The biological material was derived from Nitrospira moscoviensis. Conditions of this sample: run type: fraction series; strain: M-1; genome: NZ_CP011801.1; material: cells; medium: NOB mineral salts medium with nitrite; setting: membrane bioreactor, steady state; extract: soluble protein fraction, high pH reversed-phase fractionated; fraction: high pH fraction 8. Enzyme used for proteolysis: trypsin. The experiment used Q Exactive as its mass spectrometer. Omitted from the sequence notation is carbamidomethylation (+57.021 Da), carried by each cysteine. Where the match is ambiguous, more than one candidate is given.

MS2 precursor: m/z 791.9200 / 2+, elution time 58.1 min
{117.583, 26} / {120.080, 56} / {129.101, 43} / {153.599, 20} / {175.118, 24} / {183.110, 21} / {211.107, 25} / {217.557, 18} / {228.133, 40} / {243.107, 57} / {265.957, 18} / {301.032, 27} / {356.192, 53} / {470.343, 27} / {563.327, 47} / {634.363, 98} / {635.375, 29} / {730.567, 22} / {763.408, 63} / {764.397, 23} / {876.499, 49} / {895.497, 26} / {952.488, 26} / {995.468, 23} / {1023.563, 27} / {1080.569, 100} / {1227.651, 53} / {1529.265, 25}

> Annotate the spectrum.
563.33 -> y4, 634.36 -> y5, 763.41 -> y6, 876.50 -> y7, 1023.56 -> y8, 1080.57 -> y9, 1227.65 -> y10, 228.13 -> b2, 356.19 -> b3, 129.10 -> y1-H2O, 211.11 -> b2-NH3, 243.11 -> int NQ, 120.08 -> imm F

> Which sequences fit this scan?
INQFGFIEAPYRK
Estimated confidence: near certain, 99%
Lower-ranked matches: -

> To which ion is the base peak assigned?
The peak at m/z 1080.569 belongs to y9, i.e. the last 9 residues (GFIEAPYRK), charge 1+.